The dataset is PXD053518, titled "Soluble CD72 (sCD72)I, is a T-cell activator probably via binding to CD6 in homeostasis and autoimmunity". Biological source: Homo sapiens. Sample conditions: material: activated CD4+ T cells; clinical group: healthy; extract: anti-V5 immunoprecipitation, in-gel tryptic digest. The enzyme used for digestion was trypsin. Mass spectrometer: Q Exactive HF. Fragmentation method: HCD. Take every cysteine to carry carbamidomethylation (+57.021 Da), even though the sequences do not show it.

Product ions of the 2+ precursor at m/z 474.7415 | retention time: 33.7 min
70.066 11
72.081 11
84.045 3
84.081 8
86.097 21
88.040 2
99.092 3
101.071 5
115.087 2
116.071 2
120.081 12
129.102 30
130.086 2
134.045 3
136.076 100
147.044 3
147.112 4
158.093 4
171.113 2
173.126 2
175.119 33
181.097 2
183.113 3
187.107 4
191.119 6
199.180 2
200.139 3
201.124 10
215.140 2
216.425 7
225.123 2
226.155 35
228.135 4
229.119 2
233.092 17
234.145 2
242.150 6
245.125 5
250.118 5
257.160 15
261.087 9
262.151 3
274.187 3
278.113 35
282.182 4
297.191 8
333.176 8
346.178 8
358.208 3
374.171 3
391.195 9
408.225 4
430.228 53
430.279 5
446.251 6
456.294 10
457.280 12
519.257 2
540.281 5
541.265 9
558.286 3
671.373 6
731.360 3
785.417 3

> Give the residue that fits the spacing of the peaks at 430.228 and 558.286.
The residue matching the gap of 128.058 is glutamine (Q), residue mass 128.059.

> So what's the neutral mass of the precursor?
Result 947.468 Da; calc: (m/z − 1.00728) × 2.

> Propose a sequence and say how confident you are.
1. YNLQPKAD	99%

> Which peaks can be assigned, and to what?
{"y1": 134.045, "y3": 333.176, "y4": 430.228, "y5": 558.286, "y6": 671.373, "y7": 785.417, "b2": 278.113, "b3": 391.195, "b4": 519.257, "b7^2": 408.225, "y5-H2O": 540.281, "y5-NH3": 541.265, "b2-NH3": 261.087, "b3-NH3": 374.171, "a2": 250.118, "int KA": 200.139, "int PK": 226.155, "int NL": 228.135, "int LQ": 242.150, "int PKA": 297.191, "P immonium": 70.066, "Q-NH3 immonium": 84.045, "K-NH3 immonium": 84.081, "L/I immonium": 86.097, "D immonium": 88.040, "Q immonium": 101.071, "Y immonium": 136.076}

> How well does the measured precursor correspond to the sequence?
By calculation the m/z is 474.7429, which means an error of -2.9 ppm.

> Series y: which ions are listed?
y1, y3, y4, y5, y6 and y7.